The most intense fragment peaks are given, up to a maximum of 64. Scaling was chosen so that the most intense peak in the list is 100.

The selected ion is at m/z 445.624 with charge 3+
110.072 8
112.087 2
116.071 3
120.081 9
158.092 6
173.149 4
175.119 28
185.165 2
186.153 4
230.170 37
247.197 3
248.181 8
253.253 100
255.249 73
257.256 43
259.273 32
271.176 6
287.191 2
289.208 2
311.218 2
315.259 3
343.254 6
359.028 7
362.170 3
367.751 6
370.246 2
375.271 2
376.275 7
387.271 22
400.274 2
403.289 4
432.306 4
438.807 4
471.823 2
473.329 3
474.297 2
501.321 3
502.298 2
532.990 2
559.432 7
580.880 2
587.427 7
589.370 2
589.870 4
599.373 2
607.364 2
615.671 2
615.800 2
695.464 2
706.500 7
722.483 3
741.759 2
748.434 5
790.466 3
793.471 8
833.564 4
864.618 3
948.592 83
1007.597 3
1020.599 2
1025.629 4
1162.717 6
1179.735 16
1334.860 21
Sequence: (tmt)-K(tmt)FVDVLR
Match probability: 0.95
Modifications: a TMT 6/10/11-plex tag on the N-terminus and a TMT 6/10/11-plex tag on K1
Molecular formula: C57[13C]8H109N13[15N]2O14
Monoisotopic mass: 1333.8488 Da
Share of listed intensity explained: 39%
Bonds covered: 5 of 6
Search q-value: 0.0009
From protein: Fructose-bisphosphate aldolase (KIW84_065976, A0A9D4WGV9)
Species: Pisum sativum
Neutral mass: 1333.850 Da
Order not fixed by the main ion series: V5-L6
Interpreted peaks: 112.087 (immonium R-NH3) | 120.081 (immonium F) | 158.092 (y_1-NH3) | 175.119 (y_1) | 230.170 (cleaved tag) | 271.176 (y_2-NH3) | 362.170 (internal-FVD) | 367.751 (b_2(2+)) | 370.246 (y_3-NH3) | 387.271 (y_3) | 502.298 (y_4) | 559.432 (a_1) | 580.880 (b_6(2+)) | 587.427 (b_1) | 706.500 (a_2) | 748.434 (y_6) | 833.564 (b_3) | 948.592 (b_4) | 1334.860 (parent)

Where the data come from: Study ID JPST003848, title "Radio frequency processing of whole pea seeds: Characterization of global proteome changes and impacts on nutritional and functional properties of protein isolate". The sample derives from Lathyrus oleraceus subsp. oleraceus. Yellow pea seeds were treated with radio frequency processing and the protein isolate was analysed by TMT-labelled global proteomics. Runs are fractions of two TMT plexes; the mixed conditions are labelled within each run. Sample conditions: material: seed protein isolate. Digestion was done with trypsin. What were the spectra measured on? Q Exactive.